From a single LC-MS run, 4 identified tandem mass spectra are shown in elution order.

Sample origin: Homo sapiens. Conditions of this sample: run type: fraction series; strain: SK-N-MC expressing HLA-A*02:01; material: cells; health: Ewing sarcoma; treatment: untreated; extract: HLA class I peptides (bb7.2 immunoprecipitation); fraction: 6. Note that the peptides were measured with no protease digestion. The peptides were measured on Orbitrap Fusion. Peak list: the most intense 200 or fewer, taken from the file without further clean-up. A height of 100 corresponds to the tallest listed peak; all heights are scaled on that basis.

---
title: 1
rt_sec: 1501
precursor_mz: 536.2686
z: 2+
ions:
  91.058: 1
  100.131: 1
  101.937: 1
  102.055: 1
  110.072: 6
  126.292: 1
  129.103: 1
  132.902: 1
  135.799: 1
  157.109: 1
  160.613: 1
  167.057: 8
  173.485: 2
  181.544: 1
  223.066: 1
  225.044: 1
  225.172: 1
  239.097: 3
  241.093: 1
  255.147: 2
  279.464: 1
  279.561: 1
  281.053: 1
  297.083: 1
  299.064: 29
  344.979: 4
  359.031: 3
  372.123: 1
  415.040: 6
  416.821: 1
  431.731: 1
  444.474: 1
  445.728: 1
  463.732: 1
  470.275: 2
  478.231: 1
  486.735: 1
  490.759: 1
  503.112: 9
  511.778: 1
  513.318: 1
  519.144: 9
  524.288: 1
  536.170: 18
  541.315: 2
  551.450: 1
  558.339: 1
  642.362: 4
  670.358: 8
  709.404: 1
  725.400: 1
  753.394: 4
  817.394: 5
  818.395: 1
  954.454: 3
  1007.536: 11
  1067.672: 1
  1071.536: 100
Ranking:
#1 RLAEAEM[Oxidation]HV (good)
Assignments:
102.055	E immonium
110.072	H immonium
255.147	y2
470.275	b4
513.318	a5
524.288	b5-NH3
541.315	b5
642.362	a6
670.358	b6
753.394	b7-CH4SO
817.394	b7
818.395	b7 13C
954.454	b8
1071.536	precursor

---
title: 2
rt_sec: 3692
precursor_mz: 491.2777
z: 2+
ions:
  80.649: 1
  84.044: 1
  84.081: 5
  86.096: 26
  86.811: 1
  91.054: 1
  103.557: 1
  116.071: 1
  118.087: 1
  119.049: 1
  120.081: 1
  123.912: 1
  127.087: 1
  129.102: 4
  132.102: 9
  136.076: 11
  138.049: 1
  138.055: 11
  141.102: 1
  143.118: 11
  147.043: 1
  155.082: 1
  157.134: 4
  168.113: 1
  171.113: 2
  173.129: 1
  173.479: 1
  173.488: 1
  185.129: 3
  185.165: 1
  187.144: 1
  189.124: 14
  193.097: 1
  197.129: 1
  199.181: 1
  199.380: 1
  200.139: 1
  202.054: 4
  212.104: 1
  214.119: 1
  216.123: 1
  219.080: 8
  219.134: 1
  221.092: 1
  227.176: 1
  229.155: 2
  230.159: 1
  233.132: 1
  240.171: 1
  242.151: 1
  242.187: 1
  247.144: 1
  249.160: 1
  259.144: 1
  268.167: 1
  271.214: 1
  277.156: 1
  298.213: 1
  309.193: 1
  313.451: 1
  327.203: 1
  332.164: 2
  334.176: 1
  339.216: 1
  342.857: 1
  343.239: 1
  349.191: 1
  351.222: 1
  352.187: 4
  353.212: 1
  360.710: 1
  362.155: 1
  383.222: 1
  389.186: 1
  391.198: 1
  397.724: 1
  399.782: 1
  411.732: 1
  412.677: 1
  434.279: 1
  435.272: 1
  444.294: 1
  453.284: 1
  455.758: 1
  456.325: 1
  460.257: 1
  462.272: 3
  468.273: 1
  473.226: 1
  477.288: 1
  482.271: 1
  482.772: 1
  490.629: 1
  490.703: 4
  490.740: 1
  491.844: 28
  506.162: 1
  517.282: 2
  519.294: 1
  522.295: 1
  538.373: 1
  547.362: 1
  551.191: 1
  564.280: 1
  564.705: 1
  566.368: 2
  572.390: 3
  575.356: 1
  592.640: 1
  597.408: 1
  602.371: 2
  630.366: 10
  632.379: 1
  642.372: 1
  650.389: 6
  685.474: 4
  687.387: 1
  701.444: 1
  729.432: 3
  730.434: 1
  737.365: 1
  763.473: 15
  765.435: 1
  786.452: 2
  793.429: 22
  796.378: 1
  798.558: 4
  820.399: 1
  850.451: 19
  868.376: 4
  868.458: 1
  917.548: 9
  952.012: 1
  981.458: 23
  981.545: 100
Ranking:
#1 TMVKGLYGI (firm)
Assignments:
84.081	K-NH3 immonium
86.096	L/I immonium
132.102	y1
136.076	Y immonium
171.113	y2-H2O
189.124	y2
259.144	b5++
332.164	b3
334.176	y3-H2O
352.187	y3
391.198	GLYG internal
460.257	b4
462.272	KGLY internal
482.271	precursor-H2O++
517.282	b5
522.295	y5
602.371	a6
630.366	b6
650.389	y6
765.435	a7
793.429	b7
850.451	b8
981.545	precursor

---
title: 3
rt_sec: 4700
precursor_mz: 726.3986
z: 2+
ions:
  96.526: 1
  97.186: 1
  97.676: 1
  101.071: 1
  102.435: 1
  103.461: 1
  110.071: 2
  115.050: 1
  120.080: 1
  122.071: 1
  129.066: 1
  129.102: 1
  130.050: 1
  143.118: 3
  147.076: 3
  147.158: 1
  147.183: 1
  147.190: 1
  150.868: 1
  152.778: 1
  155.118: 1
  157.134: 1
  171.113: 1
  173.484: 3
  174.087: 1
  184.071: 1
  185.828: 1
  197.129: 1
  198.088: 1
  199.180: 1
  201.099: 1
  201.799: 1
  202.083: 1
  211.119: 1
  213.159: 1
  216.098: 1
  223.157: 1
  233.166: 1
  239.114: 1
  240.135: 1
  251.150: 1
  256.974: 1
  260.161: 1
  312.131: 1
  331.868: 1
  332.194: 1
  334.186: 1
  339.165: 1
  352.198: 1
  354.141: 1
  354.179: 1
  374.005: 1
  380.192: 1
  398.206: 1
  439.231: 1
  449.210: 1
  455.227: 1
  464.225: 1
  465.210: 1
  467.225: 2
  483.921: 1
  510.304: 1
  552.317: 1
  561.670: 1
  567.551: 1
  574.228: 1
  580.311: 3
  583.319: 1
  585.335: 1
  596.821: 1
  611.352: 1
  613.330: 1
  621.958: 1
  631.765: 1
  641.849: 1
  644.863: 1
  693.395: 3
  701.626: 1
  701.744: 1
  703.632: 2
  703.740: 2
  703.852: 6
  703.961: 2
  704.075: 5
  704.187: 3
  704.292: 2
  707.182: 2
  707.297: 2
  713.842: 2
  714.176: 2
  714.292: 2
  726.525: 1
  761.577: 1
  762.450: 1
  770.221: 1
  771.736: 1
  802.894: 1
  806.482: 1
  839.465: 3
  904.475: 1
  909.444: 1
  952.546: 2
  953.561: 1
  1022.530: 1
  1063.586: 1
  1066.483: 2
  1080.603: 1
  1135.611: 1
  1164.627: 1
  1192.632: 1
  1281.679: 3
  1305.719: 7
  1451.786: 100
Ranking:
#1 GLGGSQLIDTHLLQ (good)
Assignments:
101.071	Q immonium
110.071	H immonium
129.066	y1-H2O
130.050	y1-NH3
143.118	a2
147.076	y1
171.113	b2
260.161	y2
354.179	b5-H2O
510.304	y4
585.335	a7
596.821	b12++
611.352	y5
613.330	b7
839.465	y7
952.546	y8
1063.586	y9-NH3
1080.603	y9
1192.632	b12
1281.679	y12
1305.719	b13
1451.786	precursor

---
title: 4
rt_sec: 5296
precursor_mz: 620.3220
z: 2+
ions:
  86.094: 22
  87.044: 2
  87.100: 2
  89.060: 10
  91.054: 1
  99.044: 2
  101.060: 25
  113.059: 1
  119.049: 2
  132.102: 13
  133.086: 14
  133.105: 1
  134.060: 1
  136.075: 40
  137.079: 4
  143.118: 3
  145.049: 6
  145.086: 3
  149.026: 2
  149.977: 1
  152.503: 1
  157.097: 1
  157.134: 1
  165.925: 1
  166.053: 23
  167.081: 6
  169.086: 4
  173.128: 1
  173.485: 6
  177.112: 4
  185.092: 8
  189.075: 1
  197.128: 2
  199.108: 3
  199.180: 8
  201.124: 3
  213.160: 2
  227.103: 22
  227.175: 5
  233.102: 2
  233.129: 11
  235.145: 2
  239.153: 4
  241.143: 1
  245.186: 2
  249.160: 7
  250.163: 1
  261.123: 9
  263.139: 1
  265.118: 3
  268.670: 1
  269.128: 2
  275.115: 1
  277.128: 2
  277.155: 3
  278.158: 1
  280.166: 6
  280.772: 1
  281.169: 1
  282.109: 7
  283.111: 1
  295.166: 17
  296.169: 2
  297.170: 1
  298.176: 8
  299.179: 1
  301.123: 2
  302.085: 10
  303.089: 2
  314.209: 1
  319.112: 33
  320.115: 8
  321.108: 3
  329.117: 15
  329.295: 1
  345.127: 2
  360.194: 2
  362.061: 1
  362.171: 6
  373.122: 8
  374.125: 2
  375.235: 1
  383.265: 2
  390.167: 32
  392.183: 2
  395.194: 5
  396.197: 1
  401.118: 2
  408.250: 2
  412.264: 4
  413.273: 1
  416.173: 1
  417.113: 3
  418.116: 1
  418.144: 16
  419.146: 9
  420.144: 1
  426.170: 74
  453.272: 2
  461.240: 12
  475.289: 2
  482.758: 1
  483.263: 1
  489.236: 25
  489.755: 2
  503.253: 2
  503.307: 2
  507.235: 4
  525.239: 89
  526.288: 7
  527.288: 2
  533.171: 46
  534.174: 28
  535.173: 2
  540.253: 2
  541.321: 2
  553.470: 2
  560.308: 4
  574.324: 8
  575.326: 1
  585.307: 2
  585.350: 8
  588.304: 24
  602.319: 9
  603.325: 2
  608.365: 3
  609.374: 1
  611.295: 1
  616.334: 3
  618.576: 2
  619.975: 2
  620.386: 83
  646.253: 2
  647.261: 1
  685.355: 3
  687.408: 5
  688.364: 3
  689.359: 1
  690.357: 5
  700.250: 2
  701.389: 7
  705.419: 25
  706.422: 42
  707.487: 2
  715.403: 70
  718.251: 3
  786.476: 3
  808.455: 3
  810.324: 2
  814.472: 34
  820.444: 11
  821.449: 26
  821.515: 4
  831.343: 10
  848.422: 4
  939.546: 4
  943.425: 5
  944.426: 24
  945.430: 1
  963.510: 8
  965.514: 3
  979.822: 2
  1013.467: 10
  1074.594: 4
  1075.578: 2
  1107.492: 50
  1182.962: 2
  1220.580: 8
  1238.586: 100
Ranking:
#1 LLPEYVVPYM[Oxidation] (firm)
Assignments:
136.075	Y immonium
137.079	Y immonium 13C
166.053	y1
199.180	a2
227.175	b2
265.118	y2-CH4SO
329.117	y2
360.194	VPY internal
362.171	y3-CH4SO
390.167	PEY internal
392.183	EYV internal
426.170	y3
453.272	b4
461.240	y4-CH4SO
489.236	PEYV internal
503.253	LPEY internal
525.239	y4
560.308	y5-CH4SO
588.304	PEYVV internal
616.334	b5
685.355	PEYVVP internal
687.408	a6
715.403	b6
786.476	a7
814.472	b7
1013.467	y8
1074.594	b9